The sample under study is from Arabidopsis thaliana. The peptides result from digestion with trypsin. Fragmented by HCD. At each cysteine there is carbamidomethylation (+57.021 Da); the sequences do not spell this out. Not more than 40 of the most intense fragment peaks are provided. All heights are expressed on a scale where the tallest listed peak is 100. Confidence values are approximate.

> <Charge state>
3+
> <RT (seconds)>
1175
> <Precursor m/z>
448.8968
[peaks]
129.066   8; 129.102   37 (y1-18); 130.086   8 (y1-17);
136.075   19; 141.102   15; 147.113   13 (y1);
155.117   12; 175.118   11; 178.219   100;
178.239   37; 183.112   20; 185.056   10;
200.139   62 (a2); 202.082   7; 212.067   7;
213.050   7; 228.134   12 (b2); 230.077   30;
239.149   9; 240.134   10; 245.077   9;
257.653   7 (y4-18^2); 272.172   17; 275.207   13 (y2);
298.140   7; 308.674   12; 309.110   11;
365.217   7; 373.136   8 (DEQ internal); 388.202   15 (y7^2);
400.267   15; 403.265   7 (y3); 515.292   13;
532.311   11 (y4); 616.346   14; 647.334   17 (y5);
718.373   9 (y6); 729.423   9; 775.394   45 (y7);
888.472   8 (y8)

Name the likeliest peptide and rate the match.
1) NLDNIGADEQKK - 99%

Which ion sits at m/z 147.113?
What appears at m/z 147.113 is y1, namely the last residue (K), charge 1+.

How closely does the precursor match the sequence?
Theory gives m/z 448.8966; the error is then +0.3 ppm.